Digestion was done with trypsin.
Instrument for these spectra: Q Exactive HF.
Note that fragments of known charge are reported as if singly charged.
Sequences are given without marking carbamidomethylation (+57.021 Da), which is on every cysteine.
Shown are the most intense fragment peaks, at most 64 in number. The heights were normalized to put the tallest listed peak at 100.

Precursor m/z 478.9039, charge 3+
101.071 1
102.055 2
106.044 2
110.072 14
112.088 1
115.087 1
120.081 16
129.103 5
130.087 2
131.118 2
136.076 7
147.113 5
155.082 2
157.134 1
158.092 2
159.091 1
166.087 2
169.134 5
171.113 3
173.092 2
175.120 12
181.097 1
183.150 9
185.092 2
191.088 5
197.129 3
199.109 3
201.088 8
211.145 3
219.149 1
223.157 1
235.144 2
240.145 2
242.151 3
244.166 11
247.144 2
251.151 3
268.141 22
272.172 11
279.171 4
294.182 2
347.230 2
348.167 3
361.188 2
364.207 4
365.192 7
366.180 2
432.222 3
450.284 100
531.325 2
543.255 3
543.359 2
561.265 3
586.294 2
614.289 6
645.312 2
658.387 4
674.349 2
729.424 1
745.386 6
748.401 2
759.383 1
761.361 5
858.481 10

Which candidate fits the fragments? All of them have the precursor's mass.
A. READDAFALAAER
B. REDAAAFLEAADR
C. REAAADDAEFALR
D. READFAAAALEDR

Candidate B.

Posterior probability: 99%
Assigned peaks:
102.055,E immonium
112.088,R-NH3 immonium
120.081,F immonium
158.092,y1-NH3+
175.120,y1+
181.097,y3++
268.141,b2-H2O+
361.188,y3+
432.222,y4+
543.255,b5+
561.265,y5+
586.294,a6+
614.289,b6+
674.349,y6+
761.361,b7+